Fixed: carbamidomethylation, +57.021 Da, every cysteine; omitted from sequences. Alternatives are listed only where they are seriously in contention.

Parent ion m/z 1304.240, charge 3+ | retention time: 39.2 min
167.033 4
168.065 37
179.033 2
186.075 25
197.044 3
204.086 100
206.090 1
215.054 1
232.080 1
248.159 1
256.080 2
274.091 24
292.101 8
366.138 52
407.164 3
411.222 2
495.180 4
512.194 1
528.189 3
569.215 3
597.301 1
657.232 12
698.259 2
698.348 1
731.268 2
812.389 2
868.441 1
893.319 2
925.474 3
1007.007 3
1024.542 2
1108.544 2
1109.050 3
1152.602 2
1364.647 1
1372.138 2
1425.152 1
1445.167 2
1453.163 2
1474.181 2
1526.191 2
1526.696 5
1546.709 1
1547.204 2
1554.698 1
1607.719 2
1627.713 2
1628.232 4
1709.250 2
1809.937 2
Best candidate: LN[Glycan:HexNAc5Hex4Fuc1NeuAc1]DTTLQVLNTWYTK (good)
Calculated monoisotopic mass: 3909.6924 Da
Matched intensity: 82%
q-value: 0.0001
Neutral mass: 3909.698 Da
Order not fixed by the main ion series: L1-L6, T14-K15
Ions assigned: 204.09 -> oxonium HexNAc; 366.14 -> oxonium HexHexNAc; 168.07 -> oxonium HexNAc-2H2O; 186.08 -> oxonium HexNAc-H2O; 274.09 -> oxonium NeuAc-H2O; 657.23 -> oxonium HexHexNAcNeuAc; 292.10 -> oxonium NeuAc; 528.19 -> oxonium Hex2HexNAc; 925.47 -> y7; 1109.05 -> Y2++ isotope; 1007.01 -> Y1++; 1809.94 -> Y0; 812.39 -> y6; 1024.54 -> y8; 1152.60 -> y9; 411.22 -> y3; 1108.54 -> Y2++; 698.35 -> y5; 512.19 -> oxonium HexHexNAcFuc; 597.30 -> y4; 248.16 -> y2; 868.44 -> b8-NH3

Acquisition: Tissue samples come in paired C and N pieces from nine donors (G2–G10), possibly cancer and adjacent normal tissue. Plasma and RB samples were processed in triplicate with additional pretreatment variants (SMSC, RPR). Protease for the digest: trypsin. Note that fragmentation was by HCD.